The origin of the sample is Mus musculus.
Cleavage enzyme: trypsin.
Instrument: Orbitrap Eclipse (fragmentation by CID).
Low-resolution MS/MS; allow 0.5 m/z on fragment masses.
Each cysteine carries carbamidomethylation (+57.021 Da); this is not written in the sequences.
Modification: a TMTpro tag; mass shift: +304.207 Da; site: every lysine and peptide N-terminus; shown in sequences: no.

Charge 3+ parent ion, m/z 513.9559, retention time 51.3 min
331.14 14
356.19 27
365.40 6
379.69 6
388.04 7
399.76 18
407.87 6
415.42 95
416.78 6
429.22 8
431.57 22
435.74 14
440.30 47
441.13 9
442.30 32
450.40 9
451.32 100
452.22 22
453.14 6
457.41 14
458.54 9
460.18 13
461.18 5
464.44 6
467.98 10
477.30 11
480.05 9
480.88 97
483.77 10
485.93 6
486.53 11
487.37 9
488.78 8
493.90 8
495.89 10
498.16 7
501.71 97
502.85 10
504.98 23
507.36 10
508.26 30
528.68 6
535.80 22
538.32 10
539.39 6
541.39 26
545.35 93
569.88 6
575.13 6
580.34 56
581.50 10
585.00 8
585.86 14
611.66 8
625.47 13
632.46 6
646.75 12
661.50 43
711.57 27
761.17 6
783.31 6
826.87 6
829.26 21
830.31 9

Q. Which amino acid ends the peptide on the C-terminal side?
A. K, that is, lysine.

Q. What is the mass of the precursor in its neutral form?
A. From (m/z − 1.00728) × 3 we get 1538.846 Da.

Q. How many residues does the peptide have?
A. Length: 8 residues.

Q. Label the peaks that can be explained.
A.
- 451.32: y1 +K
- 580.34: y2 +E
- 711.57: y3 +M
- 440.30: y5^2 +PA
- 569.88: y7^2 +VC
- 661.50: b3 +PVC
- 379.69: b4^2 +P
- 415.42: b5^2 +A
- 480.88: b6^2 +M
- 545.35: b7^2 +E
- 508.26: precursor-H2O^3
- 452.22: y1 iso1
- 581.50: y2 iso1

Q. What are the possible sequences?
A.
1. PVCPAMEK: firm

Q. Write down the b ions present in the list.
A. b3, b4, b5, b6 and b7.

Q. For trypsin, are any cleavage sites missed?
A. No, none.

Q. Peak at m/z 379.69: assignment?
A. The peak at m/z 379.69 belongs to b4^2, i.e. the first 4 residues (PVCP), charge 2+.

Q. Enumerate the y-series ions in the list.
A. y1, y2, y3, y5 and y7.